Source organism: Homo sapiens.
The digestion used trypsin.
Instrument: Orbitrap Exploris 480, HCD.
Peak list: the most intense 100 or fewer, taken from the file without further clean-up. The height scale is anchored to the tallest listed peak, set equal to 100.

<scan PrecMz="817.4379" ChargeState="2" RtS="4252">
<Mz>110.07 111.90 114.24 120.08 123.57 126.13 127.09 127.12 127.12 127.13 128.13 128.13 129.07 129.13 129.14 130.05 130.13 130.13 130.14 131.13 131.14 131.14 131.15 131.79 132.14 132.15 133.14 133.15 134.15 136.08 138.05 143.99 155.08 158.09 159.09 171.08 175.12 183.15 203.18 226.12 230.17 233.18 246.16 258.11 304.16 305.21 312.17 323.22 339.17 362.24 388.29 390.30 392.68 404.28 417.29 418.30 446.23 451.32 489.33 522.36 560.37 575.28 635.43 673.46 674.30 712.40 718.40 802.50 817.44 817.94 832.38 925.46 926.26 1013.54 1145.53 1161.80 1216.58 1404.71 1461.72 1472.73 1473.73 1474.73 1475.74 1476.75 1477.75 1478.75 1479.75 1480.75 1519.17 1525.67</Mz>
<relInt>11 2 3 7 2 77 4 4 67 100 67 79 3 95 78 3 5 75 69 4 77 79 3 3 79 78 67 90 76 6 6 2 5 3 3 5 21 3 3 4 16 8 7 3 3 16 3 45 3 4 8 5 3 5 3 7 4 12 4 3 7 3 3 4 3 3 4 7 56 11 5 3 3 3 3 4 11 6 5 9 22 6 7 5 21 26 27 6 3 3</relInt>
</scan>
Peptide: [TMTpro]-LAALEQEEAEAR
Probability correct: 99%
Elemental formula: C63[13C]7H117N17[15N]2O25
Precursor mass error: -1.9 ppm
Share of listed intensity explained: 80%
Cleavages seen: 9 of 11
Order not shown by the fragments: Q6-E7, A9-E10
Peak assignments: 126.13 = reporter | 127.12 = reporter | 127.12 = reporter | 127.13 = reporter | 128.13 = reporter | 128.13 = reporter | 129.13 = reporter | 129.14 = reporter | 130.13 = reporter | 130.13 = reporter | 130.14 = reporter | 131.13 = reporter | 131.14 = reporter | 131.14 = reporter | 131.15 = reporter | 132.14 = reporter | 132.15 = reporter | 133.14 = reporter | 133.15 = reporter | 134.15 = reporter | 158.09 = y_1-NH3 | 175.12 = y_1 | 246.16 = y_2 | 305.21 = whole tag | 390.30 = a_1 | 418.30 = b_1 | 446.23 = y_4 | 489.33 = b_2 | 560.37 = b_3 | 575.28 = y_5 | 673.46 = b_4 | 802.50 = b_5 | 817.44 = prec 2+ | 817.94 = prec 2+ iso1 | 832.38 = y_7 | 1145.53 = y_10 | 1216.58 = y_11